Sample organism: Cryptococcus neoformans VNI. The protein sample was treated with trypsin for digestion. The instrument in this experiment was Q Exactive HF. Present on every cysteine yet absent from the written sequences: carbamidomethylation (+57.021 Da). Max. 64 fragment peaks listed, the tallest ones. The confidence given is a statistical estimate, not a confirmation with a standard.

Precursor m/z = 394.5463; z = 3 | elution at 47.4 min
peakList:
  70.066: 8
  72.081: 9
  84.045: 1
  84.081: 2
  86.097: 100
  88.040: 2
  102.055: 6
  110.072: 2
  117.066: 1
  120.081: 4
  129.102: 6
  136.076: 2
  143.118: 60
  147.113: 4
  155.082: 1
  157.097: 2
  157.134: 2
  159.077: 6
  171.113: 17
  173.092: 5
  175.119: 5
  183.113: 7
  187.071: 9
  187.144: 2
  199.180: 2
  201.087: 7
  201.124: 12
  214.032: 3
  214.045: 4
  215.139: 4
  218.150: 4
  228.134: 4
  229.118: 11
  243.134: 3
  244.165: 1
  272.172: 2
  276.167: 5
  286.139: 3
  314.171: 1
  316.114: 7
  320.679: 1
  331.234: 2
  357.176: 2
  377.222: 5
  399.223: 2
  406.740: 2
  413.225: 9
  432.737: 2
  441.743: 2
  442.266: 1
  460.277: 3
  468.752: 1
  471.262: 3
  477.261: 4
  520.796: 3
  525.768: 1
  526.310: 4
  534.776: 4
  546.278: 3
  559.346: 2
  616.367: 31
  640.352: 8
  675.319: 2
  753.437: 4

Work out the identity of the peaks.
| m/z | ion |
|---|---|
| 84.045 | imm. E-H2O |
| 86.097 | imm. L/I |
| 88.040 | imm. D |
| 102.055 | imm. E |
| 110.072 | imm. H |
| 159.077 | internal-DA-CO |
| 173.092 | internal-AE-CO |
| 175.119 | y1 |
| 187.071 | internal-DA |
| 201.087 | internal-AE |
| 201.124 | a2 |
| 215.139 | internal-EL-CO |
| 228.134 | internal-LN |
| 229.118 | b2 |
| 243.134 | internal-EL |
| 276.167 | y2 |
| 314.171 | internal-AEL |
| 316.114 | internal-DAE |
| 320.679 | y5^2 |
| 357.176 | internal-ELN |
| 377.222 | y6^2 |
| 413.225 | y3 |
| 432.737 | y7-H2O^2 |
| 441.743 | y7^2 |
| 468.752 | y8-NH3^2 |
| 477.261 | y8^2 |
| 525.768 | y9-H2O^2 |
| 526.310 | y4 |
| 534.776 | y9^2 |
| 640.352 | y5 |
| 753.437 | y6 |

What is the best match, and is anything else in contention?
LDAELNLHTR 0.99

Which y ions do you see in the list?
y1, y2, y3, y4, y5, y6, y7, y8 and y9.

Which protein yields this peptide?
NAD(P)-binding domain-containing protein (CNAG_00932, J9VL37), residues 152 to 161.

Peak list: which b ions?
b2.